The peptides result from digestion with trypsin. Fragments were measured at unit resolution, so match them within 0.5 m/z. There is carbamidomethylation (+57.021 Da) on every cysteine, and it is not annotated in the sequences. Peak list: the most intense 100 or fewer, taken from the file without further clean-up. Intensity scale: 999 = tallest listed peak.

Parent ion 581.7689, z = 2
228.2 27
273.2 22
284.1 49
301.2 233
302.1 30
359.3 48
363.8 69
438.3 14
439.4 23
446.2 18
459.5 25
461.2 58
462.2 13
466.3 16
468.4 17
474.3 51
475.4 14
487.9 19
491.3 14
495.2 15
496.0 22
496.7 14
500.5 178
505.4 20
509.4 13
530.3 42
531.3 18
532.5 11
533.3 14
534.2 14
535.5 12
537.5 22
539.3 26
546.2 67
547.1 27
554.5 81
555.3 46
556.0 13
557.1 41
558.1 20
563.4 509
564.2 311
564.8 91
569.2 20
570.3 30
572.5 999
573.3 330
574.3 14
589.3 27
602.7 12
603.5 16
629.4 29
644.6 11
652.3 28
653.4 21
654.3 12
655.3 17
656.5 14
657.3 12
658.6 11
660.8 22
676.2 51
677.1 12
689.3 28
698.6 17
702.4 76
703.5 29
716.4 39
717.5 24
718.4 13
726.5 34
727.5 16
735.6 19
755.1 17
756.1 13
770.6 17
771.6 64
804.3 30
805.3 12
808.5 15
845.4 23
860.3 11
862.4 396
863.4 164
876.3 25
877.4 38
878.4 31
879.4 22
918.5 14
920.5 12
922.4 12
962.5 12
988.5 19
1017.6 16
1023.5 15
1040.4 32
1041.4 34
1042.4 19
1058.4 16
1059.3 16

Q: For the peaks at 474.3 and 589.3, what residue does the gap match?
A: For a gap of 115.0, the match is aspartate (D), with residue mass 115.0.

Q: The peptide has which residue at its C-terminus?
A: R, arginine.

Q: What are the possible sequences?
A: YHCLDDALR
How sure: 99%

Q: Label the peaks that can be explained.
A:
m/z 273.2: a2
m/z 301.2: b2
m/z 359.3: y3
m/z 461.2: b3
m/z 462.2: b3 iso1
m/z 474.3: y4
m/z 475.4: y4 iso1
m/z 500.5: y8++
m/z 572.5: p-H2O++
m/z 589.3: y5
m/z 689.3: b5
m/z 702.4: y6
m/z 703.5: y6 iso1
m/z 804.3: b6
m/z 805.3: b6 iso1
m/z 845.4: y7-NH3
m/z 862.4: y7
m/z 863.4: y7 iso1

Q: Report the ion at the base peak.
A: That's p-H2O++ at m/z 572.5, in other words the whole peptide after loss of water.

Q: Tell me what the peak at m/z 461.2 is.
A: Assignment for m/z 461.2: b3, i.e. the first 3 residues (YHC), charge 1+.

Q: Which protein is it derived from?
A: VOC domain-containing protein (CHLRE_09g400293v5, A0A2K3DEY0), residues 404 to 412.